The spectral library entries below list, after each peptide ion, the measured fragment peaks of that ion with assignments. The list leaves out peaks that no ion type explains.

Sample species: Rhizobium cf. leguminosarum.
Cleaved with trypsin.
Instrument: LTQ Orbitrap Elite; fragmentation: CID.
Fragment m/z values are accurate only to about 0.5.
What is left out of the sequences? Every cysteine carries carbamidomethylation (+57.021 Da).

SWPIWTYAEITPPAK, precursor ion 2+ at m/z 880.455
353.0 19 b3-H2O
394.2 4 y4-H2O
412.2 80 y4
413.1 5 y4 M+1
456.2 5 a4
513.1 14 y5
626.4 7 y6
652.3 4 b5-H2O
670.2 5 b5
734.8 13 y13-H2O++
743.8 100 y13++
755.3 9 y7
756.2 3 y7 M+1
771.3 4 b6
826.3 17 y8
989.5 21 y9
990.3 4 y9 M+1
1090.5 21 y10
1091.5 7 y10 M+1
1116.5 6 b9-H2O
1229.6 6 b10-H2O
1230.5 4 b10-H2O M+1
1247.5 6 b10
1276.6 21 y11
1277.5 6 y11 M+1
1330.6 43 b11-H2O
1331.6 14 b11-H2O M+1
1348.6 73 b11
1349.6 44 b11 M+1
1486.8 16 y13
1613.7 4 b14
Match confidence: confident

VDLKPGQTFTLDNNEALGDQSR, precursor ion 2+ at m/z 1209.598
390.0 6 y3
562.1 6 y5
563.1 1 y5 M+1
675.2 3 y6
676.2 1 y6 M+1
746.2 5 y7
747.3 1 y7 M+1
875.4 2 y8
972.9 3 y18-H2O++
981.8 26 y18++
986.3 2 b9
1045.9 5 y19++
1086.4 2 y10-NH3
1087.3 1 y10-NH3 M+1
1093.4 7 y20-H2O++
1103.0 100 y20++
1183.5 3 b11-NH3
1218.4 7 y11
1219.4 1 y11 M+1
1315.6 11 b12
1316.5 8 b12 M+1
1331.5 4 y12
1332.5 3 y12 M+1
1432.6 4 y13
1433.6 3 y13 M+1
1579.7 6 y14
1580.8 3 y14 M+1
1672.8 3 b15
1673.8 3 b15 M+1
1680.7 4 y15
1681.6 2 y15 M+1
1944.8 2 y18-H2O
1962.9 20 y18
1963.8 24 y18 M+1
Match confidence: confident

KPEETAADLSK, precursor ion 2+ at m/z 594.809
209.0 8 b2-NH3
234.0 9 y2
337.0 9 b3-H2O
347.0 27 y3
462.2 6 y4
463.1 2 y4 M+1
466.1 5 b4-H2O
530.7 43 y10++
533.2 2 y5
586.1 100 precursor-H2O++
604.3 3 y6
705.2 12 y7
706.2 2 y7 M+1
727.4 4 b7
824.3 2 b8-H2O
825.4 8 b8-NH3
826.4 2 b8-NH3 M+1
834.4 18 y8
835.4 11 y8 M+1
842.3 33 b8
843.2 12 b8 M+1
938.3 2 b9-NH3
945.4 5 y9-H2O
955.4 12 b9
956.5 5 b9 M+1
963.4 21 y9
964.4 10 y9 M+1
1024.4 3 b10-H2O
1042.4 10 b10
1060.4 35 y10
1061.5 18 y10 M+1
Match confidence: confident